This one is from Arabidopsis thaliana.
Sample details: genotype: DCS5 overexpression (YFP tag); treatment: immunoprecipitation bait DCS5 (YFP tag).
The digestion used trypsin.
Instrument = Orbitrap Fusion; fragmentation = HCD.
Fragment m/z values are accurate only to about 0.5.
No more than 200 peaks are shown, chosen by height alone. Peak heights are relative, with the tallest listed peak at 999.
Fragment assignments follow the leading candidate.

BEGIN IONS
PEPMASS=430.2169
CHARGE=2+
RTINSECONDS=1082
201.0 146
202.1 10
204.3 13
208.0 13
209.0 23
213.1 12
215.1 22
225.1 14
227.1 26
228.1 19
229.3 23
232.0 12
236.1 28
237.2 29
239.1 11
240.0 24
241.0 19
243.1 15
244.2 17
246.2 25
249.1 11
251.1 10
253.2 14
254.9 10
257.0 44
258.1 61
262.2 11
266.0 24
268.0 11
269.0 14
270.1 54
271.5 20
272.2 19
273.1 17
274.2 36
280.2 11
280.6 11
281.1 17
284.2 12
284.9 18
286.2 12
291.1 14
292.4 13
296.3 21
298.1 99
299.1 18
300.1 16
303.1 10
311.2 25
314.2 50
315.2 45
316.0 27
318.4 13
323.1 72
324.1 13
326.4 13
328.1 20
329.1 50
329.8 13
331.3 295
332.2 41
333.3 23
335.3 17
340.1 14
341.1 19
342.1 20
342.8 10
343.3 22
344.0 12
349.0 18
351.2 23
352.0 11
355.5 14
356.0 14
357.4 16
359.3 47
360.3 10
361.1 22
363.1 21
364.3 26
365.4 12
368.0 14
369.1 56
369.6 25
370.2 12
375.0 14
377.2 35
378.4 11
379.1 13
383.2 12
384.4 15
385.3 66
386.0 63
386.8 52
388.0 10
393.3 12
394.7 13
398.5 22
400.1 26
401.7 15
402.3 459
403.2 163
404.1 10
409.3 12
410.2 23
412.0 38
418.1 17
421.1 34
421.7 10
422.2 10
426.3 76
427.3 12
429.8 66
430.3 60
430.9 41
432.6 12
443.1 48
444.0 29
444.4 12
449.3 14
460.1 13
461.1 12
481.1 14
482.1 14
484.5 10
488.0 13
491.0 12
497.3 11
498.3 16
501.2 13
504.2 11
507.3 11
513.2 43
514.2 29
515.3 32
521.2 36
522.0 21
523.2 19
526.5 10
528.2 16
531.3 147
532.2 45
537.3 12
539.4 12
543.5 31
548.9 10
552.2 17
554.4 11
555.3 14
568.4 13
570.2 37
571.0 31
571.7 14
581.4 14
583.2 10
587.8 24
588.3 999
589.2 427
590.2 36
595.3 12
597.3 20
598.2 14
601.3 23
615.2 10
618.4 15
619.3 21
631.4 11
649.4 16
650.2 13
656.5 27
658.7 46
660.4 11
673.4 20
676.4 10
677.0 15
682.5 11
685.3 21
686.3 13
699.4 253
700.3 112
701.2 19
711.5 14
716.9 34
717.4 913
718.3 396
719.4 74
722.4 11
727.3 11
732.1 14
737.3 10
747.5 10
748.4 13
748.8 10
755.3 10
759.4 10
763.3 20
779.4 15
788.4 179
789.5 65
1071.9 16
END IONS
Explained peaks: y2 (274.2) | b4-18 (311.2) | y3-17 (314.2) | b4 (329.1) | y3 (331.3) | y4-17 (385.3) | y4 (402.3) | y4+i (403.2) | y5 (531.3) | y5+i (532.2) | y6 (588.3) | y6+i (589.2) | b8 (685.3) | y7-18 (699.4) | y7 (717.4) | y7+i (718.3) | y8 (788.4) | y8+i (789.5)
Sequence: AAEGEAGVR
How sure: 0.99
Mods: none; Elemental formula: C34H58N12O14; Mass error: -0.3 ppm; Matched intensity: 53%; Measured neutral mass: 858.419 Da; Termini: one end was not made by the enzyme; Stretches of unproven order: none